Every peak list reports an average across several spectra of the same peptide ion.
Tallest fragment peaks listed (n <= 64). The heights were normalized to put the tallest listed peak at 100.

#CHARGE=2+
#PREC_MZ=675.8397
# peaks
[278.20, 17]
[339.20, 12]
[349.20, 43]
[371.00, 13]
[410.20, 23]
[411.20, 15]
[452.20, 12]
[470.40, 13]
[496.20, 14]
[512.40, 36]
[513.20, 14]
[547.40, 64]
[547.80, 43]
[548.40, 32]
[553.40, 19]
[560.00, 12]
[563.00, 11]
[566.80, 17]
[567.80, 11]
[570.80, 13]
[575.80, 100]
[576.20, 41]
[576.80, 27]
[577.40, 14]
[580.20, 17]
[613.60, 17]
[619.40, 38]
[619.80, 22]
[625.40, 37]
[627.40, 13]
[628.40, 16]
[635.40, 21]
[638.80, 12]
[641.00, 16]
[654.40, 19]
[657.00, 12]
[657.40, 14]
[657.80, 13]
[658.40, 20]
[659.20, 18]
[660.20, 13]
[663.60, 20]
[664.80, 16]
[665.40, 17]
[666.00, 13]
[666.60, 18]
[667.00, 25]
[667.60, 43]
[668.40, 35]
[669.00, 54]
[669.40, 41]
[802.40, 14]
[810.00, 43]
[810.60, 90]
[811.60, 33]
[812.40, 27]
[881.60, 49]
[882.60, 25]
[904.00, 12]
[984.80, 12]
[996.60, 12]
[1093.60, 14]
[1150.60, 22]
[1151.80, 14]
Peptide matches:
* ISGPDAGQLYAMK | 0.99
Modified residues: none | Chemical formula: C59H95N15O19S | Monoisotopic mass: 1349.6649 Da | Intensity explained: 40% | Bonds covered: 10 of 12 | Residues whose order the peaks leave open: G7-Q8, M12-K13
Peak labels: y2 at 278.20, y3 at 349.20, b5-H2O at 452.20, b5 at 470.40, y4 at 512.40, y10 2+ at 547.40, y11 2+ at 575.80, y12 2+ at 619.40, y5 at 625.40, precursor-H2O 2+ at 667.00, y7 at 810.60, y7 isotope at 811.60, y8 at 881.60, y8 isotope at 882.60, y9 at 996.60, y10 at 1093.60, y11 at 1150.60

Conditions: Biological source: Danio rerio. Frag. method: CID. Fragments were measured at unit resolution, so match them within 0.5 m/z.